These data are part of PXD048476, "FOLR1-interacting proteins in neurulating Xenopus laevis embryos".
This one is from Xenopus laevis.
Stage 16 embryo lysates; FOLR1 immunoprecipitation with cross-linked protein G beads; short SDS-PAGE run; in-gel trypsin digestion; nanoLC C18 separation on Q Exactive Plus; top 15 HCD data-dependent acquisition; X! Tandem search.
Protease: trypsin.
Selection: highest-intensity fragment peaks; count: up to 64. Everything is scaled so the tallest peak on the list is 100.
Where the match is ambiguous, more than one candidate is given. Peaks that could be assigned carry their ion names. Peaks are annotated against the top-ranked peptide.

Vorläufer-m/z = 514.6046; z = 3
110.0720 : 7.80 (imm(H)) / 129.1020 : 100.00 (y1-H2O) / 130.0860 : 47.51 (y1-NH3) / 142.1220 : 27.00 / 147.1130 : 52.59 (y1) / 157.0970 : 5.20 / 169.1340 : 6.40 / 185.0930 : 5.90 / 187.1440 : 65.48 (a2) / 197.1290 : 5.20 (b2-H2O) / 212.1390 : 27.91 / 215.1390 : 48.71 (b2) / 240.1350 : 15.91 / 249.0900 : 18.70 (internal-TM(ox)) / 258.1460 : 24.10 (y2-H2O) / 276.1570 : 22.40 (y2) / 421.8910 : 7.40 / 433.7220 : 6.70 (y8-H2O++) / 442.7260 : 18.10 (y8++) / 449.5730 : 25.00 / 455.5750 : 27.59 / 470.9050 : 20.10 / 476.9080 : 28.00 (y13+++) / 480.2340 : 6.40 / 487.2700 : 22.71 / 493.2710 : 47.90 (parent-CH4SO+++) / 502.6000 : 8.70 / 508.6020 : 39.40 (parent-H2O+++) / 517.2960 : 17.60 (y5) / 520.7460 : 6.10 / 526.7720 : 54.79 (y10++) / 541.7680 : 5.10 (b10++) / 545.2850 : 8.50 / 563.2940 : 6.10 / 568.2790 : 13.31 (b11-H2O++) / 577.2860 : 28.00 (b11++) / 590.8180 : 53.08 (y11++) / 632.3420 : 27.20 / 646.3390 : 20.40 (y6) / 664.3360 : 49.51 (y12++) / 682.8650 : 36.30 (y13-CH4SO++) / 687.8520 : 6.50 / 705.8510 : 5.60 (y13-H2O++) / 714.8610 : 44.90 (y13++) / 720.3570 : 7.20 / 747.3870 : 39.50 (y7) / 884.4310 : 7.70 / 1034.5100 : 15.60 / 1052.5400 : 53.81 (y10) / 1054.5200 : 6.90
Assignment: LTM(ox)KPAHTEGAIEK (0.99)
Calculated mass: 1540.7919 Da; Intensity explained: 76%; Order taken from the database: P5-A6